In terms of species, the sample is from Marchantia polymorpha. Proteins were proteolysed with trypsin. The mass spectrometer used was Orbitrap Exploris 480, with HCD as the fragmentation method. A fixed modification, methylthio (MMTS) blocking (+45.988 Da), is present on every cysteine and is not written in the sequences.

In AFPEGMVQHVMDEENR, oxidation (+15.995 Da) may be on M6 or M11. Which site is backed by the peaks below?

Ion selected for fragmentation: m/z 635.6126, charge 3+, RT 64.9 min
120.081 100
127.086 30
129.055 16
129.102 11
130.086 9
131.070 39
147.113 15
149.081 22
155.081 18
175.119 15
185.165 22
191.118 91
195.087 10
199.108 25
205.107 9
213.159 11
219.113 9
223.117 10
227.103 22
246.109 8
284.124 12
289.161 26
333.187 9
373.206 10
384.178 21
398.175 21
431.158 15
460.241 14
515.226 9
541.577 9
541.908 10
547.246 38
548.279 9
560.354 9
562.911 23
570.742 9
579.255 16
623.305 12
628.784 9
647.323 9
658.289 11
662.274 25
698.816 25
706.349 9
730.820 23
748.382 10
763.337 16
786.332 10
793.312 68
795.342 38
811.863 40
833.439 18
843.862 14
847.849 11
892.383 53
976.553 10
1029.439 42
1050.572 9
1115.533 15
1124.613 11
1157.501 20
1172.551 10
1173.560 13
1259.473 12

Ion evidence (y6 at 793.312, y7 at 892.383 and y8 at 1029.439) fits M6, not M11. Site assignment: M6 (AFPEGM[Oxidation]VQHVMDEENR).

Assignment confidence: 99%
Interpreted peaks: 120.081 [imm(F)], 175.119 [y1], 191.118 [a2], 199.108 [int PE-28], 219.113 [b2], 227.103 [int PE], 284.124 [int PEG], 289.161 [y2], 431.158 [int PEGM[Oxidation]], 515.226 [y8^2], 547.246 [y4], 562.911 [y14^3], 570.742 [y9-17^2], 579.255 [y9^2], 628.784 [y10^2], 658.289 [int PEGM[Oxidation]VQ], 662.274 [y5], 698.816 [y12-64^2], 730.820 [y12^2], 763.337 [y13-64^2], 786.332 [y13-18^2], 793.312 [y6], 795.342 [y13^2], 811.863 [y14-64^2], 843.862 [y14^2], 892.383 [y7], 1029.439 [y8], 1157.501 [y9]